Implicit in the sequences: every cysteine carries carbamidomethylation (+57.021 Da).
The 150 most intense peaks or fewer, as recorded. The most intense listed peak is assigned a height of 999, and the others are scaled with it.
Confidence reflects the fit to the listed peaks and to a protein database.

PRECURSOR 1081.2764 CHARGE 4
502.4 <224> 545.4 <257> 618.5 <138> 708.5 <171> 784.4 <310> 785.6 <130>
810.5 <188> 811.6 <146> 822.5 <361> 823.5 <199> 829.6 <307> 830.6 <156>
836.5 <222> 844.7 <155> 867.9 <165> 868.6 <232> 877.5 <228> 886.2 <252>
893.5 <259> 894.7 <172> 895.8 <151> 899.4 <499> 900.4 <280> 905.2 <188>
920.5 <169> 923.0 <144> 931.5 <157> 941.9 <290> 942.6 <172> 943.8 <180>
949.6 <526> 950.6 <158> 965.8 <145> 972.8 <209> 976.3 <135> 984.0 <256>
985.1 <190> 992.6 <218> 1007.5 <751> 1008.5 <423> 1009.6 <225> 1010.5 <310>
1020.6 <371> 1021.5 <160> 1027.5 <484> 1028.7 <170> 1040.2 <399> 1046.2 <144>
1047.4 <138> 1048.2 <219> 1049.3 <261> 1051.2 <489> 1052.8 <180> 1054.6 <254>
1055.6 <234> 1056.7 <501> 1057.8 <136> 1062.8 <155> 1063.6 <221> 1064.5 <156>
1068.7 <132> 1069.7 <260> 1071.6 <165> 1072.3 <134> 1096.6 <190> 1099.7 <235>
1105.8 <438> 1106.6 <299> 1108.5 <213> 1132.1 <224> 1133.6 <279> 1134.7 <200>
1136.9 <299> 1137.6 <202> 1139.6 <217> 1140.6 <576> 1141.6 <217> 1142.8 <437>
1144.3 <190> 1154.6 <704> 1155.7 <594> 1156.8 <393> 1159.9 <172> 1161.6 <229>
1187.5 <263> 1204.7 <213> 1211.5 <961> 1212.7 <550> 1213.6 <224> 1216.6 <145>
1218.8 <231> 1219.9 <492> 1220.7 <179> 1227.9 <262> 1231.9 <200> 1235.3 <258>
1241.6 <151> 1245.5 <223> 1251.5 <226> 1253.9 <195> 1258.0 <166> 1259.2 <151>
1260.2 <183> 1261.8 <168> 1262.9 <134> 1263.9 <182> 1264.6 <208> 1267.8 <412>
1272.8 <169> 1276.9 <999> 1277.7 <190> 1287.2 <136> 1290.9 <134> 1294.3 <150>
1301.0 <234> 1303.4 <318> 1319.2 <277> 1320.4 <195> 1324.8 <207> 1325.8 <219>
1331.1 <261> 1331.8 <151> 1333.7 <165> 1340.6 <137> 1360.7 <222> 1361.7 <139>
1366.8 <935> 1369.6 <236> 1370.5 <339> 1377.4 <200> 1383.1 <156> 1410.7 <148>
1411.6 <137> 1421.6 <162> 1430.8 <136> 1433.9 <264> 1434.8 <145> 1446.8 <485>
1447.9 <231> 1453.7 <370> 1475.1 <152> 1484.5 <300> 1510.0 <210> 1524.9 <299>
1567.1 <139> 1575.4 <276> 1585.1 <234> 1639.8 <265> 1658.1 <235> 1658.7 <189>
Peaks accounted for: 545.4 = y4 | 822.5 = y6 | 893.5 = y7 | 1007.5 = y8 | 1105.8 = b20++ | 1276.9 = b23++ | 1433.9 = b25++ | 1484.5 = b26++ | 1658.1 = b29++ | 877.5 = b8-H2O | 1056.7 = y26+++ or y17++ | 1154.6 = y9 or b11 | 1267.8 = y10 or b23-H2O++ | 823.5 = y6 M+1 | 894.7 = y7 M+1 | 1008.5 = y8 M+1
Ranked matches:
- TLMMFATVSGDPTEKETEQITQLWQTSLFNANYEIQR isolated at M+1, 0.85
Mods: none
Chemical formula: C190H294N48O63S2
Intensity explained: 17%
Cleavages seen: 8 of 36
Neutral mass: 4321.076 Da (M+1 peak)
Order taken from the database: T1-I20, T21-L23, W24-Q25, S27-F29, N32-Y33, E34-R37

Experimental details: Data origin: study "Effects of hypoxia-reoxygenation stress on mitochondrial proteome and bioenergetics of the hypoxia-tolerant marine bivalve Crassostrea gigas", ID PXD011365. Material from Magallana gigas was analysed. Sample conditions: material: gill mitochondria; extract: phosphoprotein-enriched mitochondrial proteins. Digested with trypsin. Fragment m/z values are accurate only to about 0.5.